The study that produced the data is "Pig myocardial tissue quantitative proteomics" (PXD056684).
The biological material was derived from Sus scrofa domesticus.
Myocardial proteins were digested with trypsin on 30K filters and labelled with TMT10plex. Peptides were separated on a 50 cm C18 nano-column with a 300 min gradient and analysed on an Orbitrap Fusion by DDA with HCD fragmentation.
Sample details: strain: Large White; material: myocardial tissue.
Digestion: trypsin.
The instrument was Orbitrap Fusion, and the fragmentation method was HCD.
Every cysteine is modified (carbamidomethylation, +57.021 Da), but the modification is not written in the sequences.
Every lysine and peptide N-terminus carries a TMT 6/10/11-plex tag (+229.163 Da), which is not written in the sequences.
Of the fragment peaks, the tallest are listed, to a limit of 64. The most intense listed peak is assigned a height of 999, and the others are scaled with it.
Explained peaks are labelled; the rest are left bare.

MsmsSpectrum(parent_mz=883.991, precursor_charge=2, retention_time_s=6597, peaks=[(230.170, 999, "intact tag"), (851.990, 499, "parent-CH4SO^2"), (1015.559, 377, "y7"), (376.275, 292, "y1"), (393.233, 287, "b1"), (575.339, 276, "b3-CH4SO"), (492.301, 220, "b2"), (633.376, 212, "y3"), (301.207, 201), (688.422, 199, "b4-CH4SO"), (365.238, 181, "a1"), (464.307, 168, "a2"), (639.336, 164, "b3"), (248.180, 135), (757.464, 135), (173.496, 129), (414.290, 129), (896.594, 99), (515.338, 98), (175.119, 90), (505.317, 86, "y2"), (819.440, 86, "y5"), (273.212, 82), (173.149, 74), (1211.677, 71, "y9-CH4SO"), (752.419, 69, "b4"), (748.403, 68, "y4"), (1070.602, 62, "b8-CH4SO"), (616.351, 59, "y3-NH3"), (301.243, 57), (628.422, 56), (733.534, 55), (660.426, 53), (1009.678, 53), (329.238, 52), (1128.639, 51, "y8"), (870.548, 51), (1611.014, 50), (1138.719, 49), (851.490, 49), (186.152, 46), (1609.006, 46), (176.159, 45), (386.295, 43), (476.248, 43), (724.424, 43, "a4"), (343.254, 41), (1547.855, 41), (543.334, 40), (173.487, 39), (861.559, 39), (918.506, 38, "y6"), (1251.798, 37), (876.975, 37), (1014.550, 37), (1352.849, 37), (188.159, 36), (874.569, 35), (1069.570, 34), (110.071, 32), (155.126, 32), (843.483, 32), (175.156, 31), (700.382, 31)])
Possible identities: {"YVM[Oxidation]LPVADQEK": 0.99}
Modified residues: oxidation on M3 | Formula: C74[13C]8H133N15[15N]2O23S | Calculated monoisotopic mass: 1765.9690 Da | Cleavages seen: 10 of 10 | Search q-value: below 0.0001 | Order not shown by the fragments: none
Looks chimeric with: ALTLEIYKK [z=2] - b2 414.290, b3 515.338, b4 628.422, y2 733.534, b5 757.464, b6 870.548, y3 896.594, y4 1009.678, y5 1138.719, y6 1251.798, y7 1352.849